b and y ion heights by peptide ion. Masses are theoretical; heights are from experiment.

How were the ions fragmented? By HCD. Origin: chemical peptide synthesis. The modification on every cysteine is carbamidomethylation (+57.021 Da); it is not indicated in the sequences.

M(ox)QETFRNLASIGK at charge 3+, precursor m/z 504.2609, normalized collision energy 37
147.113|4180 y1
159.113|119 y3^2
202.629|128 y4^2
204.134|10000 y2
276.101|718 b2
317.218|1813 y3
404.250|2366 y4
405.144|458 b3
429.761|481 y8^2
462.206|361 b7^2
475.287|1697 y5
503.296|805 y9^2
518.748|208 b8^2
553.819|2225 y10^2
588.372|351 y6
618.341|1515 y11^2
682.370|410 y12^2
702.414|345 y7
923.404|147 b7
1194.557|163 b10

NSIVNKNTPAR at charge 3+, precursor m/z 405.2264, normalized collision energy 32
172.108|1541 y3^2
175.119|3169 y1
202.082|2542 b2
222.632|235 y4^2
246.156|1095 y2
279.653|20 y5^2
315.166|1008 b3
328.690|15 b6^2
343.209|10000 y3
343.701|2163 y6^2
400.722|4033 y7^2
414.235|127 b4
436.235|35 b8^2
444.257|3899 y4
450.257|4041 y8^2
506.799|1013 y9^2
550.315|646 y10^2
558.299|5503 y5
656.373|79 b6
686.394|1647 y6
770.416|103 b7
800.437|2125 y7
899.506|684 y8

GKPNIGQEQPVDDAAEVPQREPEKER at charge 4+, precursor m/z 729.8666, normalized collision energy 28
175.119|460 y1
186.124|2983 b2
283.176|416 b3
315.170|104 y7^3
348.195|219 b7^2
390.207|302 y9^3
412.717|814 b8^2
423.230|96 y10^3
432.257|301 y3
476.746|1133 b9^2
489.923|92 y12^3
510.303|939 b5
513.602|95 y13^3
525.272|454 b10^2
551.945|96 y14^3
561.299|291 y4
567.325|323 b6
574.807|442 b11^2
584.807|1738 y9^2
590.287|218 y15^3
632.320|272 b12^2
634.341|1577 y10^2
655.661|8037 y17^3
658.352|411 y5
689.833|261 b13^2
695.383|945 b7
698.863|1863 y11^2
725.352|508 b14^2
734.381|3225 y12^2
741.361|130 y19^3
769.900|2815 y13^2
824.426|1531 b8
827.413|3594 y14^2
884.927|10000 y15^2
911.114|758 y24^3
934.461|1669 y16^2
952.485|3516 b9
982.987|9448 y17^2
1047.016|185 y18^2
1111.538|149 y19^2

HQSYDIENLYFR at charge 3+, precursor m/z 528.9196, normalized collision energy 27
175.119|1383 y1
243.129|375 y3^2
266.125|1450 b2
299.671|315 y4^2
316.127|493 b5^2
322.187|2876 y2
353.157|554 b3
437.190|482 b7^2
485.251|7720 y3
516.220|834 b4
550.754|448 b9^2
598.335|2661 y4
631.247|10000 b5
712.378|6768 y5
744.331|5444 b6
841.420|3071 y6
873.374|1848 b7
987.417|2311 b8

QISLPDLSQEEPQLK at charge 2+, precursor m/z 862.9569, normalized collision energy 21
147.113|344 y1
242.150|2180 b2
260.197|174 y2
329.182|1198 b3
388.255|46 y3
442.266|2410 b4
485.308|2463 y4
539.319|68 b5
614.351|606 y5
642.328|4622 y11^2
654.346|188 b6
698.870|737 y12^2
742.386|1117 y13^2
743.393|510 y6
767.430|295 b7
798.928|138 y14^2
854.462|9814 b8
871.452|607 y7
958.484|1781 y8
982.520|104 b9
1071.568|435 y9
1111.563|187 b10
1186.595|330 y10
1240.606|737 b11
1283.648|10000 y11
1337.658|39 b12
1396.732|472 y12
1465.717|88 b13
1483.764|2333 y13
1578.801|141 b14

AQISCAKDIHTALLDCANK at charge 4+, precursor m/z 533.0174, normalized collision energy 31
147.113|2407 y1
200.103|10000 b2
261.156|2844 y2
313.187|651 b3
332.193|1489 y3
380.195|177 b7^2
432.884|192 b12^3
492.223|5059 y4
562.779|1178 b10^2
571.785|1334 y10^2
577.284|613 y15^3
606.294|4124 y16^3
607.250|5474 y5
613.303|270 b11^2
628.327|2661 y11^2
643.989|3157 y17^3
648.822|595 b12^2
685.840|274 y12^2
720.334|5874 y6
749.888|1602 y13^2
785.406|1909 y14^2
833.419|5435 y7
865.422|2019 y15^2
899.435|1415 b16^2
904.456|4165 y8
908.938|2854 y16^2
987.493|663 b9
1005.503|4482 y9
1142.562|671 y10

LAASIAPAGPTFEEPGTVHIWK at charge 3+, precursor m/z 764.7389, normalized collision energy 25
147.113|472 y1
185.128|1948 b2
256.166|1077 b3
333.192|501 y2
343.198|1957 b4
446.276|308 y3
456.282|928 b5
469.266|800 y8^2
527.319|676 b6
583.335|268 y4
722.367|271 y12^2
799.404|966 y14^2
883.449|10000 y16^2
918.968|5815 y17^2
937.525|1874 y8
975.510|1105 y18^2
1019.026|1008 y19^2
1054.544|1569 y20^2
1090.063|518 y21^2

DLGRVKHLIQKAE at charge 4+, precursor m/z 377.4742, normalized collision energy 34
148.060|7861 y1
219.098|2197 y2
229.118|978 b2
238.129|68 y4^2
294.671|432 y5^2
335.206|226 b6^2
347.193|3623 y3
351.213|3303 y6^2
403.735|684 b7^2
419.743|1410 y7^2
426.926|10000 y11^3
442.241|169 b4
460.277|1230 b8^2
464.621|1753 y12^3
475.251|2749 y4
483.790|122 y8^2
516.819|166 b9^2
533.324|122 y9^2
541.309|152 b5
588.335|1805 y5
639.886|107 y11^2
669.404|484 b6
701.419|938 y6
838.478|111 y7

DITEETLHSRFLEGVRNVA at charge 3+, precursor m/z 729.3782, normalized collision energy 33
229.118|2020 b2
330.166|632 b3
459.209|162 b4
580.830|284 y10^2
615.357|922 y6
624.346|1604 y11^2
692.876|2742 y12^2
744.400|513 y7
749.418|1670 y13^2
786.389|161 b13^2
799.942|4033 y14^2
857.484|252 y8
864.463|4758 y15^2
928.984|4382 y16^2
979.508|10000 y17^2
1004.552|273 y9

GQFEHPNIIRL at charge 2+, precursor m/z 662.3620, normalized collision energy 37
186.087|3442 b2
288.203|473 y2
333.156|845 b3
401.287|325 y3
431.767|1049 y7^2
514.371|309 y4
569.822|359 y9^2
596.815|343 b10^2
599.257|784 b5
628.414|728 y5
725.467|10000 y6
862.526|2727 y7
923.437|204 b8
991.568|1520 y8
1138.637|1458 y9

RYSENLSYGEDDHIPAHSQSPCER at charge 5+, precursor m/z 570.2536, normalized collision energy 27
175.119|238 y1
268.627|100 b4^2
281.126|185 y4^2
320.172|539 b2
325.648|587 b5^2
382.190|584 b6^2
407.204|867 b3
425.706|587 b7^2
432.187|164 y7^2
473.558|188 y12^3
500.717|1021 y8^2
511.900|395 y13^3
536.235|2871 y9^2
536.246|2871 b4
550.243|481 y14^3
561.245|1055 y4
584.762|3276 y10^2
593.257|573 y15^3
612.264|7441 y16^3
641.304|694 y11^2
648.277|873 y5
650.289|10000 b5
662.298|125 b17^3
666.618|9717 y17^3
695.629|9077 y18^3
709.833|435 y12^2
733.324|608 y19^3
733.995|424 b19^3
763.373|1709 b6
767.347|312 y13^2
776.336|573 y6
824.860|453 y14^2
850.405|605 b7
863.368|1230 y7
889.382|284 y15^2
917.892|1307 y16^2
999.424|160 y17^2
1000.427|170 y8
1168.516|580 y10

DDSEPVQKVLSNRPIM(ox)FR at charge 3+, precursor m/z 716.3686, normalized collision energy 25
175.119|750 y1
231.061|1219 b2
318.093|1070 b3
447.136|412 b4
518.771|418 y8^2
575.313|496 y9^2
624.848|1035 y10^2
679.360|254 y5
734.873|293 b13^2
752.924|1995 y12^2
802.459|578 y13^2
850.985|10000 y14^2
959.022|561 y16^2